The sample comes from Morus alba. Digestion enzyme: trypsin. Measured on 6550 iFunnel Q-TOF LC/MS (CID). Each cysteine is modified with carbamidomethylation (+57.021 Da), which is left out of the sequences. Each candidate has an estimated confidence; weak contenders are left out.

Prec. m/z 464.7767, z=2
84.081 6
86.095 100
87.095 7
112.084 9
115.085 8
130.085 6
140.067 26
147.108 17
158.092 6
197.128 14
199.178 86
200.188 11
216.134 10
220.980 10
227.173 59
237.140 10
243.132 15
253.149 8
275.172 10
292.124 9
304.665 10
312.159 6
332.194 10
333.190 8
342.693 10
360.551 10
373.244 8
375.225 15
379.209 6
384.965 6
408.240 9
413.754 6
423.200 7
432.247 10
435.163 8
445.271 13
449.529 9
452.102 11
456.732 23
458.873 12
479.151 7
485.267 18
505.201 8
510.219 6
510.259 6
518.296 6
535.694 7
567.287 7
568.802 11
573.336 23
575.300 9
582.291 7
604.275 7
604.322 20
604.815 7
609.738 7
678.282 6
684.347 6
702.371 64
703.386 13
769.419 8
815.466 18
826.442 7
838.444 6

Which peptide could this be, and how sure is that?
- LLEQLGAGK, high, 99%

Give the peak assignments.
84.08 Imm-K-NH3, 86.10 Imm-L/I, 130.09 y1-NH3+, 199.18 a2+, 227.17 b2+, 243.13 LE internal, 275.17 y3+, 332.19 y4+, 342.69 y7-H2O++, 408.24 y8++, 445.27 y5+, 573.34 y6+, 702.37 y7+, 815.47 y8+